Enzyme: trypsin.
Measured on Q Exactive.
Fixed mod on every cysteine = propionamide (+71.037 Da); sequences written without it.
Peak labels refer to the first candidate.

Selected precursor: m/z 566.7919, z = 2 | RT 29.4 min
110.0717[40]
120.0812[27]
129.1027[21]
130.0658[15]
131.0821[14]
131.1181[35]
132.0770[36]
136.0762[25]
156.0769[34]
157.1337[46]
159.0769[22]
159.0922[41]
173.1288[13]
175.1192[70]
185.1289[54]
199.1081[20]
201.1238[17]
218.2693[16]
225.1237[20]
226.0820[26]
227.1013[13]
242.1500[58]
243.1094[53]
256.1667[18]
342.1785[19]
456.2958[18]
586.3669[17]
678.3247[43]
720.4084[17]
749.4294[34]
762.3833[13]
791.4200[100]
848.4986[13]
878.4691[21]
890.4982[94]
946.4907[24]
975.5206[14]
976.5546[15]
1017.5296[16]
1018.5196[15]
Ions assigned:
mz,ion
175.1192,y1
226.0820,b2-NH3
243.1094,b2
342.1785,b3
678.3247,y6
Shortlist:
#1 NQVLSVMADR - near certain, 99%
Formula: C46H81N15O16S
Calculated mass: 1131.5706 Da
Mass error: -1.2 ppm
Share of listed intensity explained: 18%
Bond coverage: 4 of 9
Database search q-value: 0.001
Precursor neutral mass: 1131.569 Da
Residues whose order the peaks leave open: N1-Q2, S5-D9